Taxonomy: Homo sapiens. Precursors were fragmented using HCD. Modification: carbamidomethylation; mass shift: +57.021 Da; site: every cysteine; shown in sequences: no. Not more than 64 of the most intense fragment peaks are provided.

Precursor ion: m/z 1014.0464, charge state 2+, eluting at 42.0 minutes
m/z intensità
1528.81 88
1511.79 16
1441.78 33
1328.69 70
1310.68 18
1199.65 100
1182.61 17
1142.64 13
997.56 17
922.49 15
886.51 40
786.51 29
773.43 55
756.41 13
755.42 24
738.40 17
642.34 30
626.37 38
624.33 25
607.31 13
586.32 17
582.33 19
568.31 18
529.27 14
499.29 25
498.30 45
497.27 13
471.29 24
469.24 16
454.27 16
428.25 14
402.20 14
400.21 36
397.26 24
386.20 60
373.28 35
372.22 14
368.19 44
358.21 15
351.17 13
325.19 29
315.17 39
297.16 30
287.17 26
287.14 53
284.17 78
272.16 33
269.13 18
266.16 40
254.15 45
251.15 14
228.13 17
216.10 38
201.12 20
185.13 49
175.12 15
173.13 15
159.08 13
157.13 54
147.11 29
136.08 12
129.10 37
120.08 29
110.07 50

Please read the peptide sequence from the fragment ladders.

In neutral form, the 2+ precursor at m/z 1014.0464 has a mass of 2026.078 Da.

The y series goes from the C-terminus, and its starting value is water plus a proton (19.018):
y1 147.11: +128.09 = K
y2 284.17: +137.06 = H
y3 397.26: +113.09 = L/I
y4 498.30: +101.04 = T
y5 626.37: +128.07 = Q
y6 773.43: +147.06 = F
y7 886.51: +113.08 = L/I
y9 1142.64: +256.13 = tentatively Q + Q
y10 1199.65: +57.01 = G
y11 1328.69: +129.04 = E
y12 1441.78: +113.09 = L/I
y13 1528.81: +87.03 = S
From the final y ion to the full peptide (MH+): 498.28 = an unassigned stretch

From the N-terminus, the b series, with one proton (1.007) as its origin:
b2 185.13: +184.12 = maybe A + L/I; order not shown
b3 272.16: +87.03 = S
b? 400.21: +128.05 = maybe Q, or A + G; order not shown
b? 499.29: +99.08 = V
b? 586.32: +87.03 = S

Sequence with mass gaps: [184.12 Da]S[128.05 Da]VSLEG[256.13 Da]LFQTLHK. L stands for leucine or isoleucine, which have the same mass.

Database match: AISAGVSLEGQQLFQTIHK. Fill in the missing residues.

AI accounts for the 184.12 gap (calc. 184.121).
AG accounts for the 128.05 gap (calc. 128.059).
QQ accounts for the 256.13 gap (calc. 256.117).
Whole peptide: calculated 2026.085 Da, measured 2026.078.

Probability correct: 99%
Explained peaks: 110.07 imm(H), 120.08 imm(F), 129.10 y1-H2O, 147.11 y1, 157.13 a2, 159.08 int(SA), 173.13 int(IS-CO), 185.13 b2, 201.12 int(IS), 216.10 int(SAG), 228.13 int(AGV), 251.15 int(IH), 254.15 b3-H2O, 266.16 y2-H2O, 272.16 b3, 284.17 y2, 315.17 int(SAGV), 325.19 b4-H2O, 372.22 a5, 397.26 y3, 400.21 b5, 471.29 a6, 498.30 y4, 499.29 b6, 568.31 b7-H2O, 586.32 b7, 626.37 y5, 755.42 y6-H2O, 756.41 y6-NH3, 773.43 y6, 886.51 y7, 1142.64 y9, 1182.61 y10-NH3, 1199.65 y10, 1310.68 y11-H2O, 1328.69 y11, 1441.78 y12, 1511.79 b15-H2O, 1528.81 y13